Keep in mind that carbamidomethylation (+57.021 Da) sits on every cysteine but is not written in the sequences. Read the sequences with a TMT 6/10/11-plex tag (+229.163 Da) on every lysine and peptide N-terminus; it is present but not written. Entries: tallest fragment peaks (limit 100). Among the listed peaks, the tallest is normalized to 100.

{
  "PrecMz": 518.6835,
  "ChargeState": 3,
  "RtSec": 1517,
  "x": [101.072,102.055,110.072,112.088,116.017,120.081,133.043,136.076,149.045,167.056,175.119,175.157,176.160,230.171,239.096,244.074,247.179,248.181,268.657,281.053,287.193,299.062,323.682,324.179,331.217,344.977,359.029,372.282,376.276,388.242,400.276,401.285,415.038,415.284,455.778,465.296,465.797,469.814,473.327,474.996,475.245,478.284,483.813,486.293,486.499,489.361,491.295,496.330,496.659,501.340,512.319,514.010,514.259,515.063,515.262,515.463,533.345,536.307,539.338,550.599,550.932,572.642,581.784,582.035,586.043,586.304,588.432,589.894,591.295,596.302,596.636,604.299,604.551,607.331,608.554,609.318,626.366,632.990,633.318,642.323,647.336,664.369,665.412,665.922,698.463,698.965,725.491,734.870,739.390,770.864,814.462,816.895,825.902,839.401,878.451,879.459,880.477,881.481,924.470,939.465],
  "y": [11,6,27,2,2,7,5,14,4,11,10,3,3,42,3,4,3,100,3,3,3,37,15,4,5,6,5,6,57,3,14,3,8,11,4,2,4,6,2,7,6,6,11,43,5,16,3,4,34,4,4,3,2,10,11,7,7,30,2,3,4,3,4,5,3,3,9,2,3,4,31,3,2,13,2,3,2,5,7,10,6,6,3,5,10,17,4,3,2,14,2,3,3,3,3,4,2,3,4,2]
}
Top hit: KLEHVIK - highly likely
PTMs: only the fixed ones; Precursor error: +0.9 ppm; Bond coverage: 4 of 6; Precursor neutral mass: 1553.029 Da; Stretches of unproven order: K1-E3
Peak identities: 376.28 (y1); 230.17 (cleaved tag); 110.07 (imm H); 489.36 (y2); 415.28 (b3^2); 483.81 (b4^2); 588.43 (y3); 533.35 (b5^2); 102.06 (imm E); 725.49 (y4); 589.89 (b6^2)

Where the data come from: Biological source: Rattus norvegicus. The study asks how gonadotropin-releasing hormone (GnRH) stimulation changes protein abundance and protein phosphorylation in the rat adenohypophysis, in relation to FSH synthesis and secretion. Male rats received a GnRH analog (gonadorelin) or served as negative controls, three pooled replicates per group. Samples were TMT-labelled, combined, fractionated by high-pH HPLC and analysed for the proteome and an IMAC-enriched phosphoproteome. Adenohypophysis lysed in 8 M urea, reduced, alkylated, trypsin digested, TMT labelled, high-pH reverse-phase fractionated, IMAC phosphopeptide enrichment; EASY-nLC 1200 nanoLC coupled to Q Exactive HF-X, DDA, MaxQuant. Recorded for this sample: material: adenohypophysis; multiplexed conditions: negative control and GnRH (gonadorelin) treated. Enzyme used for proteolysis: trypsin. Tandem mass spectra were obtained by HCD.